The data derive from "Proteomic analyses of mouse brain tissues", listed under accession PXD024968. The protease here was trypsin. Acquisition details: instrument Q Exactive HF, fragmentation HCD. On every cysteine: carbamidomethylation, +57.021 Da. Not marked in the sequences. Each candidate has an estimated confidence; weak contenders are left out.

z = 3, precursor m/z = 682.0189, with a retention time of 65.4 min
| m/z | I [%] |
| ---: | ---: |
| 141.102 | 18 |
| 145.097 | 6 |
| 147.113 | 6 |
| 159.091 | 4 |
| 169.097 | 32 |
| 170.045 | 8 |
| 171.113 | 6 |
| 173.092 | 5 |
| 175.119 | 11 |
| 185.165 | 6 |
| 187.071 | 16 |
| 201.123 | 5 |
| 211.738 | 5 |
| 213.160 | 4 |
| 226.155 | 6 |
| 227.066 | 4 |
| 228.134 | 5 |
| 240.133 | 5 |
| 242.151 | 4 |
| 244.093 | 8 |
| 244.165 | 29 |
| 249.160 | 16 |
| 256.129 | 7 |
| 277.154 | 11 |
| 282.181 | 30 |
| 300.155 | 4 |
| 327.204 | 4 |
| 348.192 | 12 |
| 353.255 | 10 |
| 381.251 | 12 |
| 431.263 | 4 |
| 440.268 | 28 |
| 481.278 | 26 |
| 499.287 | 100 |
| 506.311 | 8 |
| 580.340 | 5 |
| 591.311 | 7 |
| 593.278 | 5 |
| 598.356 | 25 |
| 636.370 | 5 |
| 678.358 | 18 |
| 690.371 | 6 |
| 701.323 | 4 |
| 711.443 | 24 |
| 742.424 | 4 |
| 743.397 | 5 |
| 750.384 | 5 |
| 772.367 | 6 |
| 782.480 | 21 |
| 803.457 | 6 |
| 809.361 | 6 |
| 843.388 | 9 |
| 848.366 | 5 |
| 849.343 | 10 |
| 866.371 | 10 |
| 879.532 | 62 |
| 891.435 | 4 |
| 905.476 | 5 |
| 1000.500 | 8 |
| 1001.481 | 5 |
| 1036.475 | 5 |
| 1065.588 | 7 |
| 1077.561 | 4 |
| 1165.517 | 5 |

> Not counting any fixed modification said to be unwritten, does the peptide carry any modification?
No, none to report.

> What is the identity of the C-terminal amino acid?
Lysine, written K.

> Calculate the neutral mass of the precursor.
The neutral mass is 2043.035 Da, from (m/z − 1.00728) × 3.

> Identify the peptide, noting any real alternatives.
IYAMNSEGLGEPALVPGTPK 0.99

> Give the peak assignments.
499.287 (y5), 879.532 (y9), 169.097 (internal PA), 282.181 (internal PAL), 244.165 (y2), 440.268 (y9++), 481.278 (y5-H2O), 598.356 (y6), 711.443 (y7), 782.480 (y8), 141.102 (internal PA-CO), 249.160 (a2), 187.071 (internal EG), 348.192 (b3), 381.251 (internal PALV), 277.154 (b2), 866.371 (b8), 849.343 (b8-NH3), 1065.588 (y11), 256.129 (internal PGT), 147.113 (y1), 185.165 (internal LV-CO), 171.113 (internal GL), 226.155 (y2-H2O), 1036.475 (b10), 1165.517 (b11), 593.278 (b5), 580.340 (y6-H2O), 848.366 (b8-H2O), 228.134 (internal GLG), 300.155 (internal EGL), 327.204 (y3-H2O), 431.263 (y9-H2O++), 213.160 (internal LV)

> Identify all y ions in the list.
y1, y2, y5, y6, y7, y8, y9 and y11.

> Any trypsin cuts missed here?
None.

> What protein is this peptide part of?
Titin (Ttn, A2ASS6), residues 23620 to 23639.